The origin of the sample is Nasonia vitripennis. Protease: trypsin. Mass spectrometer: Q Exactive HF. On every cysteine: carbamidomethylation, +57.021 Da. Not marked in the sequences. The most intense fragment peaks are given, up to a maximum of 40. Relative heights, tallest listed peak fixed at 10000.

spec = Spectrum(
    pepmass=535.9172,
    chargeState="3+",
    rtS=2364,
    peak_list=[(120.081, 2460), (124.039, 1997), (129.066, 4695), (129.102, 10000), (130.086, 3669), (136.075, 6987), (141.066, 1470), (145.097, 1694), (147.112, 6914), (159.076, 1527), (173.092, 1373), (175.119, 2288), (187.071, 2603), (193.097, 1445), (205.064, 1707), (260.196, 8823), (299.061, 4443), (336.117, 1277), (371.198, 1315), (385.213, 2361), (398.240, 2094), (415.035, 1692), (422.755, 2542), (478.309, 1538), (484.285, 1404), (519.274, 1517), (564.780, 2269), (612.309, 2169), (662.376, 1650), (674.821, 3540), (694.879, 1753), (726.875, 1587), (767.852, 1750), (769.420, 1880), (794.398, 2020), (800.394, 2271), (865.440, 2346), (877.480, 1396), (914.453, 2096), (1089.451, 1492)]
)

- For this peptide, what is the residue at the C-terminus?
  K, lysine.

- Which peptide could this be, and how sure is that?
  AGEGYDVDHSVTDLK
Reliability: confident

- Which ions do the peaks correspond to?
  129.066 b2; 129.102 y1-H2O; 130.086 y1-NH3; 136.075 imm(Y); 147.112 y1; 260.196 y2; 336.117 internal-GYD; 564.780 y10^2; 662.376 y6; 674.821 y12^2; 767.852 y14^2; 914.453 y8